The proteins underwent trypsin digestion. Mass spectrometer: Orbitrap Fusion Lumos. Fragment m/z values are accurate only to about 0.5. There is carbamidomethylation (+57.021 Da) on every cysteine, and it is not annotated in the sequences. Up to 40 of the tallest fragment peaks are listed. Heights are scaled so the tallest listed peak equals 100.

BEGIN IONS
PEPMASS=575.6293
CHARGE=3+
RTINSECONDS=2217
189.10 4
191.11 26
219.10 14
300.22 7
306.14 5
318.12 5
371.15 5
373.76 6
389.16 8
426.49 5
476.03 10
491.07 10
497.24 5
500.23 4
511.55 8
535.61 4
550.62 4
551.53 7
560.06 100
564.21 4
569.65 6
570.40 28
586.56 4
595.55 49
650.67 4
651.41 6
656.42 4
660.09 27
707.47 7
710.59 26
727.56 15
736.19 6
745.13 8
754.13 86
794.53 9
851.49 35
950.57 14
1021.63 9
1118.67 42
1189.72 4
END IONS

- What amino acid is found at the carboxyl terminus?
  Arginine, written R.

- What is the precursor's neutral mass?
  The value is 1723.866 Da, the product of (m/z − 1.00728) and 3.

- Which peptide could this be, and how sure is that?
  SMSTEAPAVGSHPGKLR (high, 99%)

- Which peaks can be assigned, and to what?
  560.06 y11++ | 754.13 y15++ | 595.55 y12++ | 1118.67 y11 | 851.49 y8 | 570.40 y5 | 660.09 y13++ | 710.59 y14++ or b15-H2O++ | 191.11 a2 | 950.57 y9 | 219.10 b2 | 476.03 y9++ | 1021.63 y10 | 794.53 y7 | 511.55 y10++ | 745.13 y15-H2O++ | 389.16 b4-H2O | 707.47 y6 | 373.76 y11+++ | 426.49 y8++ | 306.14 b3 | 1189.72 y12